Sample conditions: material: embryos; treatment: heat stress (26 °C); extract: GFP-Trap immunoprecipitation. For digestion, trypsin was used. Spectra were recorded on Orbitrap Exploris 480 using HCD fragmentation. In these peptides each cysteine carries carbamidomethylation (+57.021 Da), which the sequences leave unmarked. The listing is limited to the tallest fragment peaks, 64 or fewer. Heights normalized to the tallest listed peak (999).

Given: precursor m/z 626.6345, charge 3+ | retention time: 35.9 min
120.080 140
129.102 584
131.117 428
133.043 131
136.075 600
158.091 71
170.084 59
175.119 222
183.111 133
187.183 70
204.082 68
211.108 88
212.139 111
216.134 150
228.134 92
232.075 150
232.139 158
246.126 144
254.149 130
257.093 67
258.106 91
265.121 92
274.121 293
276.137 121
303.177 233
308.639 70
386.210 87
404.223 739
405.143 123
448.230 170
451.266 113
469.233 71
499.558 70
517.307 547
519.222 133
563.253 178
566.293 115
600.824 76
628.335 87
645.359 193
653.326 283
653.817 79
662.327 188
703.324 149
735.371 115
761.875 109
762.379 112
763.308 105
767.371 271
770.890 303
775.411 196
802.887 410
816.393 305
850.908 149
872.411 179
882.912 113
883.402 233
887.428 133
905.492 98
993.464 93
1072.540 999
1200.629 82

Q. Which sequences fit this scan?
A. ICAGEM[Oxidation]KPAELVDCLR
How sure: very high
Other contenders: -

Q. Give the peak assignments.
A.
1072.54,y9+
802.89,y14++
770.89,y14-CH4SO++
274.12,b2+
767.37,y13++
175.12,y1+
775.41,y6+
662.33,y5+
563.25,y4+
448.23,y3+
850.91,y15-CH4SO++
246.13,a2+
887.43,y7-NH3+
133.04,imm(C(cam))
405.14,AGEM[Oxidation] internal
735.37,y13-CH4SO++
882.91,y15++
258.11,AGE internal
1200.63,y10+
600.82,y10++
158.09,y1-NH3+

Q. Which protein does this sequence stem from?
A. Probable glycerol-3-phosphate dehydrogenase 2 (gpdh-2, P34517), residues 371 to 386.

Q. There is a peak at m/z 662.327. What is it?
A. The identity of the m/z 662.327 peak is y5+: the last 5 residues (VDCLR), charge 1+.

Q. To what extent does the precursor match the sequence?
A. Calculated m/z: 626.6355; error: -1.5 ppm.